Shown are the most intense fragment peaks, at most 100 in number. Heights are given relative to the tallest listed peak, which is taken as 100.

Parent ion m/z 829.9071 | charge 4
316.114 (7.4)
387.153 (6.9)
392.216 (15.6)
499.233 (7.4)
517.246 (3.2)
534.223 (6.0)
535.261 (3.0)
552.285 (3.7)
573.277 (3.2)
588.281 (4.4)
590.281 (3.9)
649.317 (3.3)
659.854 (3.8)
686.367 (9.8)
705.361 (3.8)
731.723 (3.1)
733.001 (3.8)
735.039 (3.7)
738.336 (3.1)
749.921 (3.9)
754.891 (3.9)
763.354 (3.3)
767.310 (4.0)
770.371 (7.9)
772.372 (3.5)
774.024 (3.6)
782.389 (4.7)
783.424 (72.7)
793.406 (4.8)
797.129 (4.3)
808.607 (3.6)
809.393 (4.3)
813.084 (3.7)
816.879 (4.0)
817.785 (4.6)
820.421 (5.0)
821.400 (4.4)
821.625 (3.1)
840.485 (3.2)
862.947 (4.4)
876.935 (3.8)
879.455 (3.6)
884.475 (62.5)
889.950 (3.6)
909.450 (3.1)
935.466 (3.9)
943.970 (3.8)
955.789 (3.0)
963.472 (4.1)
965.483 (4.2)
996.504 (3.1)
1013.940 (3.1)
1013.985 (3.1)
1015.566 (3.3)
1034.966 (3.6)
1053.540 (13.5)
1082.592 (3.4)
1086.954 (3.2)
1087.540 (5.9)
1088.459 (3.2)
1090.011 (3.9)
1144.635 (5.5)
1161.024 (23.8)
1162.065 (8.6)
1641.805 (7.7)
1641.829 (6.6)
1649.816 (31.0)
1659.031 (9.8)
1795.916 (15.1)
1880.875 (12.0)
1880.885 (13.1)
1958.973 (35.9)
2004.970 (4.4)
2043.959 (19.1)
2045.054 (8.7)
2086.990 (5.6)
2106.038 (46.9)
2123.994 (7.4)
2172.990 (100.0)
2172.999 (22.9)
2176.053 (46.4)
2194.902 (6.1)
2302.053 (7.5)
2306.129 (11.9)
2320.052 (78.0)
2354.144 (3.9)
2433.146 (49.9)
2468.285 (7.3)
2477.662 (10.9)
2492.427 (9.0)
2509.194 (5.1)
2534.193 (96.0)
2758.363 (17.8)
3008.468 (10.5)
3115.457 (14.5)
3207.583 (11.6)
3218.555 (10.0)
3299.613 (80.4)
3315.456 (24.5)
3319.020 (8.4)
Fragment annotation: 686.37 (y6), 783.42 (y7 +P), 392.22 (y7^2+), 884.48 (y8 +T), 1144.64 (y10 +FL), 2045.05 (y17), 809.39 (b7), 965.48 (b9 +VG), 1880.89 (b17), 2043.96 (b18 +Y), 2172.99 (b19 +E), 2320.05 (b20 +F), 774.02 (b20^3+), 2433.15 (b21 +L), 2534.19 (b22 +T), 2302.05 (b20-H2O)
Best candidate: VDKATFM[Oxidation]VGSYGPRPEEYEFLTPIEEAPK
Confidence: 0.90
Runners-up: none found
Intensity explained: 43% | Bond coverage: 10 of 28 | Species: Bos taurus

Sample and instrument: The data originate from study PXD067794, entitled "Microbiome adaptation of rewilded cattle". Origin (species): Bos taurus. Sample details: material: feces; setting: rewilded free-ranging herd, forest and coastal foraging; extract: microbial cell protein, in-gel tryptic digest. Enzyme: trypsin. The instrument was timsTOF Pro.